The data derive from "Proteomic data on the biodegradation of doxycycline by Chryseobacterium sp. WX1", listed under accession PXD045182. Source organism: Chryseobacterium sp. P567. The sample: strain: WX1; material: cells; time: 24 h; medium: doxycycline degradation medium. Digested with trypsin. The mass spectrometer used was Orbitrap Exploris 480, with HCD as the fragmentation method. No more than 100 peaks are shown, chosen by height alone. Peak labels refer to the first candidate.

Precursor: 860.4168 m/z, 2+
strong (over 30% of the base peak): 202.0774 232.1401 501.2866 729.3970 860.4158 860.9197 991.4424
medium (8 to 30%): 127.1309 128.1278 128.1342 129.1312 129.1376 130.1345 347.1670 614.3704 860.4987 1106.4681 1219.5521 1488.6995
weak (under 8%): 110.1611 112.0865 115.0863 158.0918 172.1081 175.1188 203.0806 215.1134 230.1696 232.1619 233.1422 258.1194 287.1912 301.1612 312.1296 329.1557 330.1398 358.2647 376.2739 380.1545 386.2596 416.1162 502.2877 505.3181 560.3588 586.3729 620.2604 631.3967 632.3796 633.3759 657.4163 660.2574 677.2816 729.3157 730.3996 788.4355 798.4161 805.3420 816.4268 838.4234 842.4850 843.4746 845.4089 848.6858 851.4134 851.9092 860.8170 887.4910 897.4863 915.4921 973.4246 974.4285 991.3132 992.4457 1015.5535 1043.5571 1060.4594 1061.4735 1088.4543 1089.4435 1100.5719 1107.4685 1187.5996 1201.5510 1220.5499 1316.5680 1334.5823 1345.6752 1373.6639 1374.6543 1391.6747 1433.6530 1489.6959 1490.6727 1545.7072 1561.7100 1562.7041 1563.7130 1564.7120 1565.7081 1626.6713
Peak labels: {"175.1188": "y1 +R", "232.1401": "y2 +G", "347.1670": "y3 +N(+0.98)", "620.2604": "y6 +SGE", "677.2816": "y7 +G", "805.3420": "y8 +Q", "991.4424": "y10 +SV", "1106.4681": "y11 +N(+0.98)", "1219.5521": "y12 +I", "1334.5823": "y13 +D", "1433.6530": "y14 +V", "287.1912": "b1 +(+229.16)-G", "386.2596": "b2 +V", "501.2866": "b3 +D", "614.3704": "b4 +I", "729.3970": "b5 +N(+0.98)", "816.4268": "b6 +S", "915.4921": "b7 +V", "1043.5571": "b8 +Q", "1100.5719": "b9 +G", "1187.5996": "b10 +S", "1373.6639": "b12 +GE", "1488.6995": "b13 +N(+0.98)", "1545.7072": "b14 +G", "158.0918": "y1-NH3", "215.1134": "y2-NH3", "329.1557": "y3-H2O", "330.1398": "y3-NH3", "660.2574": "y7-NH3", "973.4246": "y10-H2O", "1088.4543": "y11-H2O", "1089.4435": "y11-NH3", "1201.5510": "y12-H2O", "1316.5680": "y13-H2O", "798.4161": "b6-H2O", "897.4863": "b7-H2O", "358.2647": "a2", "586.3729": "a4", "788.4355": "a6", "1015.5535": "a8", "1345.6752": "a12", "851.4134": "precursor-H2O²⁺", "860.4158": "precursor²⁺", "112.0865": "imm(R-NH3)", "230.1696": "tag ion", "127.1309": "tag reporter", "128.1278": "tag reporter", "128.1342": "tag reporter", "129.1312": "tag reporter", "129.1376": "tag reporter", "130.1345": "tag reporter", "233.1422": "y2 iso1", "502.2877": "b3 iso1", "730.3996": "b5 iso1", "851.9092": "precursor-H2O²⁺ iso1", "860.9197": "precursor²⁺ iso1", "974.4285": "y10-H2O iso1", "992.4457": "y10 iso1", "1107.4685": "y11 iso1", "1220.5499": "y12 iso1", "1489.6959": "b13 iso1"}
Leading candidate: (+229.16)-GVDIN(+0.98)SVQGSGEN(+0.98)GR (confidence 0.99)
Modifications: a TMT 6/10/11-plex tag on the N-terminus, deamidation on N5 and deamidation on N13
Monoisotopic mass: 1718.8274 Da
Mass error: -4.9 ppm
Share of listed intensity explained: 81%
From protein: Dihydrolipoamide acetyltransferase component of pyruvate dehydrogenase complex (EU348_21620, A0A411DTF4)
Protein positions: 258-272
Precursor neutral mass: 1718.819 Da
Order not shown by the fragments: G11-E12